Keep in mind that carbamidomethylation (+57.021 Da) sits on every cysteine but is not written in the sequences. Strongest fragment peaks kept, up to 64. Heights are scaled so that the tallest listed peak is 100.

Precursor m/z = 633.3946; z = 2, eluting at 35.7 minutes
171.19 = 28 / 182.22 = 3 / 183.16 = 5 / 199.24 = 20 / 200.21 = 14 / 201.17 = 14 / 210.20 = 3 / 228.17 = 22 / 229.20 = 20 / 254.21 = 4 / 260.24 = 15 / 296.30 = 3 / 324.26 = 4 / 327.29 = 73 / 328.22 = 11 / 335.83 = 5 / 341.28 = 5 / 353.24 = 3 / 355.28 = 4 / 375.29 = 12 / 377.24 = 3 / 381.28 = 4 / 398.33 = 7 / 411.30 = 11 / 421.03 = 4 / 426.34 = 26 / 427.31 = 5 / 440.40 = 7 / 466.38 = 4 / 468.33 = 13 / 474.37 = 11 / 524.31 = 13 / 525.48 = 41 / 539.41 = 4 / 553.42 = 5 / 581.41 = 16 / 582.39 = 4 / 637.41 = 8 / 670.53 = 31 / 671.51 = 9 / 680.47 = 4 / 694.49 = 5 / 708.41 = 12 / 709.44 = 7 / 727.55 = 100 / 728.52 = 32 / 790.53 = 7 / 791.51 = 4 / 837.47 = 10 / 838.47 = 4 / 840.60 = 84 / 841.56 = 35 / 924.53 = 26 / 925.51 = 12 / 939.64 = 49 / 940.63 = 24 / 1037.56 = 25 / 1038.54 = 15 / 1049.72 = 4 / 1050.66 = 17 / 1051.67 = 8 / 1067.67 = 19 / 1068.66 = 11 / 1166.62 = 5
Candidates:
#1 VVQVIGPVVDIK [near certain, 99%]
Modifications: none
Molecular formula: C59H104N14O16
Monoisotopic mass: 1264.7755 Da
Explained intensity: 67%
Cleavages seen: 8 of 11
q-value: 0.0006
Observed mass: 1264.775 Da
Order taken from the database: P7-V8, I11-K12
Assignments: 171.19 a2; 182.22 b2-NH3; 199.24 b2; 260.24 y2; 327.29 b3; 335.83 y6 2+; 355.28 y7-H2O 2+; 375.29 y3; 398.33 a4; 421.03 y8 2+; 426.34 b4; 427.31 b4 isotope; 474.37 y4; 525.48 y10-H2O 2+; 539.41 b5; 670.53 y6; 671.51 y6 isotope; 727.55 y7; 728.52 y7 isotope; 840.60 y8; 841.56 y8 isotope; 939.64 y9; 940.63 y9 isotope; 1049.72 y10-H2O; 1050.66 y10-NH3; 1051.67 y10-NH3 isotope; 1067.67 y10; 1068.66 y10 isotope

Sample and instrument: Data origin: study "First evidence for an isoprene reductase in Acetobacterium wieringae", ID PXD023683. The sample: organism: enrichment culture (Acetobacterium wieringae and Comamonas sp.); material: cells; medium: H2/bicarbonate minimal medium; treatment: isoprene; time: 10 days. Proteolysis was carried out with trypsin. How were the spectra acquired? On Orbitrap Fusion Lumos, using HCD. Expect fragment mass errors of up to 0.5 m/z.